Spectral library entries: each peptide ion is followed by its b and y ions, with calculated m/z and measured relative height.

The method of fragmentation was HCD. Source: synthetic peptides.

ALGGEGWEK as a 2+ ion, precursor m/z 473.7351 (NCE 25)
762.342 = 1000 (y_7)
185.128 = 225 (b_2)
438.217 = 98 (y_8²⁺)
705.320 = 63 (y_6)
519.256 = 44 (y_4)
875.426 = 28 (y_8)
242.150 = 18 (b_3)
648.299 = 17 (y_5)
276.155 = 16 (y_2)
147.113 = 12 (y_1)
381.674 = 7 (y_7²⁺)
462.235 = 6 (y_3)
299.171 = 3 (b_4)
800.357 = 2 (b_8)
428.214 = 2 (b_5)
671.315 = 2 (b_7)

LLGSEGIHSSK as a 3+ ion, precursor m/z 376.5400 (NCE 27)
451.222 = 1000 (y_9²⁺)
628.341 = 458 (y_6)
422.712 = 316 (y_8²⁺)
507.764 = 285 (y_10²⁺)
458.236 = 275 (y_4)
321.177 = 210 (y_3)
757.384 = 201 (y_7)
227.175 = 184 (b_2)
901.437 = 175 (y_9)
379.196 = 109 (y_7²⁺)
844.416 = 81 (y_8)
147.113 = 81 (y_1)
234.145 = 75 (y_2)
571.320 = 71 (y_5)
314.674 = 49 (y_6²⁺)
229.622 = 24 (y_4²⁺)
284.197 = 13 (b_3)

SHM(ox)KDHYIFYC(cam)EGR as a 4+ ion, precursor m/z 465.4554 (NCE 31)
361.183 = 1000 (y_3)
521.214 = 940 (y_4)
588.269 = 711 (b_9²⁺)
232.140 = 645 (y_2)
514.735 = 471 (b_8²⁺)
225.098 = 398 (b_2)
458.193 = 221 (b_7²⁺)
175.119 = 202 (y_1)
669.800 = 185 (b_10²⁺)
684.277 = 170 (y_5)
261.110 = 90 (y_4²⁺)
181.095 = 56 (y_3²⁺)
372.134 = 37 (b_3)
500.229 = 36 (b_4)
376.661 = 32 (b_6²⁺)
1028.462 = 31 (b_8)
915.378 = 30 (b_7)
308.131 = 21 (b_5²⁺)
342.642 = 20 (y_5²⁺)
1175.530 = 19 (b_9)
752.314 = 17 (b_6)

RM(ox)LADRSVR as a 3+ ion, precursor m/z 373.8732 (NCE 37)
175.119 = 1000 (y_1)
259.164 = 1000 (y_4²⁺)
361.219 = 718 (y_3)
274.187 = 342 (y_2)
352.196 = 252 (y_6²⁺)
408.738 = 222 (y_7²⁺)
304.144 = 155 (b_2)
417.228 = 150 (b_3)

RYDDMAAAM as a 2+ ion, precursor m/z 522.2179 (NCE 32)
823.340 = 1000 (b_7)
752.303 = 744 (b_6)
150.058 = 711 (y_1)
894.377 = 377 (b_8)
221.095 = 370 (y_2)
681.266 = 343 (b_5)
550.226 = 268 (b_4)
376.655 = 62 (b_6²⁺)
435.199 = 52 (b_3)
341.137 = 20 (b_5²⁺)
412.174 = 14 (b_7²⁺)
292.133 = 13 (y_3)
320.172 = 9 (b_2)
363.170 = 3 (y_4)

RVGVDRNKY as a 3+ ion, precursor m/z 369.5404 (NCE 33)
313.198 = 1000 (b_3)
399.222 = 900 (b_7²⁺)
463.270 = 766 (b_8²⁺)
342.201 = 642 (b_6²⁺)
182.081 = 505 (y_1)
527.294 = 481 (b_5)
412.267 = 219 (b_4)
695.347 = 135 (y_5)
256.177 = 132 (b_2)
290.664 = 78 (y_4²⁺)
851.437 = 69 (y_7)
580.320 = 47 (y_4)
683.395 = 33 (b_6)
310.176 = 21 (y_2)

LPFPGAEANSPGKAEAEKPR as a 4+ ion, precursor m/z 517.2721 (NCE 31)
570.292 = 1000 (y_17³⁺)
541.801 = 888 (y_10²⁺)
211.144 = 303 (b_2)
585.317 = 280 (y_11²⁺)
361.537 = 252 (y_10³⁺)
806.408 = 239 (y_16²⁺)
800.426 = 212 (y_7)
642.339 = 182 (y_12²⁺)
493.275 = 180 (y_9²⁺)
677.857 = 157 (y_13²⁺)
272.172 = 151 (y_2)
729.389 = 137 (y_6)
854.934 = 134 (y_17²⁺)
600.346 = 131 (y_5)
712.366 = 131 (b_7)
619.315 = 123 (y_18³⁺)
583.324 = 122 (b_6)
400.267 = 115 (y_3)
358.213 = 106 (b_3)
742.379 = 93 (y_14²⁺)
783.404 = 92 (b_8)
464.764 = 87 (y_8²⁺)
390.547 = 82 (y_11³⁺)
529.309 = 81 (y_4)
633.828 = 73 (b_13²⁺)
777.897 = 69 (y_15²⁺)
897.446 = 63 (b_9)
300.677 = 62 (y_5²⁺)
669.346 = 51 (b_14²⁺)
175.119 = 50 (y_1)
512.287 = 48 (b_5)
400.717 = 44 (y_7²⁺)
733.867 = 39 (b_15²⁺)
985.543 = 39 (y_9)
537.941 = 30 (y_16³⁺)
928.521 = 22 (y_8)
769.386 = 21 (b_16²⁺)
452.241 = 16 (y_13³⁺)
518.934 = 14 (y_15³⁺)
455.265 = 11 (b_4)
365.198 = 7 (y_6²⁺)

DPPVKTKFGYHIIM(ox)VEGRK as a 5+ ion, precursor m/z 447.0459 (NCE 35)
147.113 = 1000 (y_1)
489.278 = 645 (y_4)
360.235 = 490 (y_3)
588.346 = 461 (y_5)
735.382 = 243 (y_6)
424.737 = 239 (y_7²⁺)
213.087 = 217 (b_2)
481.279 = 174 (y_8²⁺)
848.466 = 162 (y_7)
549.808 = 152 (y_9²⁺)
368.195 = 144 (y_6²⁺)
608.338 = 124 (y_15³⁺)
733.385 = 122 (y_12²⁺)
180.621 = 105 (y_3²⁺)
641.361 = 99 (y_16³⁺)
659.850 = 88 (y_11²⁺)
847.956 = 75 (y_14²⁺)
457.261 = 55 (b_8²⁺)
797.432 = 50 (y_13²⁺)
565.640 = 49 (y_14³⁺)
303.214 = 47 (y_2)
766.446 = 45 (b_7)
366.874 = 43 (y_9³⁺)
421.229 = 40 (y_10³⁺)
310.140 = 31 (b_3)
294.677 = 30 (y_5²⁺)

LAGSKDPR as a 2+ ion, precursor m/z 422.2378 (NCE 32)
602.326 = 1000 (y_5)
730.384 = 249 (y_7)
175.119 = 188 (y_1)
242.150 = 151 (b_3)
272.172 = 15 (y_2)